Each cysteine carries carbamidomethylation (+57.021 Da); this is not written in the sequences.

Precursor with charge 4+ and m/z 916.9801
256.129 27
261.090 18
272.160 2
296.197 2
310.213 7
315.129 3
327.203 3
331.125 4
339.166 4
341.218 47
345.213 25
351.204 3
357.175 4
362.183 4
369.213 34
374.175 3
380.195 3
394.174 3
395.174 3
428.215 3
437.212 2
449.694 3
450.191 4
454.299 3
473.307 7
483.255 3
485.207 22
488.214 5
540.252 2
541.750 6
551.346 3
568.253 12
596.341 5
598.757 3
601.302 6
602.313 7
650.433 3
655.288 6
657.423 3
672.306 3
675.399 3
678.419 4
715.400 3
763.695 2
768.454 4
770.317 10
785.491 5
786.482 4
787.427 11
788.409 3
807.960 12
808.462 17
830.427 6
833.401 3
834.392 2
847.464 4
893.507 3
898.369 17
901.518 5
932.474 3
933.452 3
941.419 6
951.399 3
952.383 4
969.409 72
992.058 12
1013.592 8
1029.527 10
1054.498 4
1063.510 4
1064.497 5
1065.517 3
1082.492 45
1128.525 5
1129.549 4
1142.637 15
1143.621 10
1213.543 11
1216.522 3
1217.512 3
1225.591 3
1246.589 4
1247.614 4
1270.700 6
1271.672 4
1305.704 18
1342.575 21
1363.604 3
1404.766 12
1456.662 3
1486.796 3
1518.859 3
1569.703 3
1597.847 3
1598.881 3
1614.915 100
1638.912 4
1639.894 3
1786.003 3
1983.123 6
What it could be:
1) HLEGMSDQAIMELNLPTGIPIVYELDQALKPTK, probability 0.99
Mods: none | Formula: C163H266N40O51S2 | Calculated mass: 3663.8892 Da | Error: +0.6 ppm | Bonds covered: 21 of 32 | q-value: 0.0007 | Measured neutral mass: 3663.891 Da | Order not shown by the fragments: H1-E3, L13-N14, P16-I19, P20-I21, L25-D26, A28-L29, P31-K33
What each peak is: 256.129 (int(PTG)), 261.090 (int(ME)), 272.160 (int(TGI)), 310.213 (int(PIV)), 315.129 (int(DQA)), 327.203 (y3-H2O), 331.125 (int(SDQ)), 339.166 (int(ELN-H2O)), 341.218 (int(LNL)), 345.213 (y3), 357.175 (int(ELN)), 362.183 (b3-H2O), 369.213 (int(LPTG)), 374.175 (int(IME)), 380.195 (b3), 428.215 (int(DQAI)), 437.212 (b4), 449.694 (b8 2+), 473.307 (y4), 485.207 (b9 2+), 488.214 (int(MELN)), 541.750 (b10 2+), 568.253 (b5), 598.757 (b11-NH3 2+), 655.288 (b6), 657.423 (y6), 715.400 (int(PIVYEL)), 768.454 (y7-NH3), 770.317 (b7), 785.491 (y7), 807.960 (y14 2+), 808.462 (y14 2+ isotope), 898.369 (b8), 941.419 (a9), 951.399 (b9-H2O), 952.383 (b9-NH3), 969.409 (b9), 992.058 (y18 2+), 1013.592 (y9), 1054.498 (a10), 1064.497 (b10-H2O), 1065.517 (b20-H2O 2+), 1082.492 (b10), 1142.637 (y10), 1213.543 (b11), 1305.704 (y11), 1342.575 (b12), 1404.766 (y12), 1569.703 (b14), 1614.915 (y14), 1983.123 (y18)

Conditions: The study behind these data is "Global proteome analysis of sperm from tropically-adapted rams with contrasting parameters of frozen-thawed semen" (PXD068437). This one is from Ovis aries. Experimental condition: strain: hair sheep. Proteolysis: trypsin. Note that the instrument was Q Exactive Plus.